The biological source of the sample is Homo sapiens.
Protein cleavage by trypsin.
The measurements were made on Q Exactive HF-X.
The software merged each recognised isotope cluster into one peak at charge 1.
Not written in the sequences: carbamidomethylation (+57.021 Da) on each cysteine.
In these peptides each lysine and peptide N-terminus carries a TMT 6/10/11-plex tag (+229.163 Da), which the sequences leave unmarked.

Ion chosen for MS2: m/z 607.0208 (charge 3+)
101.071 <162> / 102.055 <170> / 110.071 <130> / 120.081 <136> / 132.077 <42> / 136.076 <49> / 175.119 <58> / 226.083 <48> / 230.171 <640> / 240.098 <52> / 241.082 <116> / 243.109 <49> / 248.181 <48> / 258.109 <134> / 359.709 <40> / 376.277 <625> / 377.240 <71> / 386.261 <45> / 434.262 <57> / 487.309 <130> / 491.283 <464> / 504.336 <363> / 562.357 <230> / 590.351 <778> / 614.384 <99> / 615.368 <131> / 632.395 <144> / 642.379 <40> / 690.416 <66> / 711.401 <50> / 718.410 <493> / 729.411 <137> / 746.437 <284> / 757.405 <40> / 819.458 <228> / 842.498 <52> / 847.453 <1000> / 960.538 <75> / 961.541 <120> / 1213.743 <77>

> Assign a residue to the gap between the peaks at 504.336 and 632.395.
They sit 128.059 apart, and that matches glutamine (Q) (residue mass 128.059).

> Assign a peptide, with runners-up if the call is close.
FGGVQELLNQQK, probability 0.99

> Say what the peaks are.
immonium Q = 101.07 | immonium E = 102.06 | immonium F = 120.08 | tag ion = 230.17 | int QE-H2O = 240.10 | int NQ = 243.11 | int QE = 258.11 | y1 = 376.28 | b1 = 377.24 | b2 = 434.26 | y2-NH3 = 487.31 | b3 = 491.28 | y2 = 504.34 | a4 = 562.36 | b4 = 590.35 | y3-H2O = 614.38 | y3 = 632.40 | a5 = 690.42 | b5 = 718.41 | y4-NH3 = 729.41 | y4 = 746.44 | a6 = 819.46 | y5-NH3 = 842.50 | b6 = 847.45 | b7 = 960.54

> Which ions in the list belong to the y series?
y1, y2, y3 and y4.

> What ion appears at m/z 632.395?
The ion at m/z 632.395 is y3, corresponding to the last 3 residues (QQK), charge 1+.

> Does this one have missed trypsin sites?
Count: 0.

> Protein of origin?
ADP-ribose glycohydrolase OARD1 (OARD1, Q9Y530), residues 52 to 63.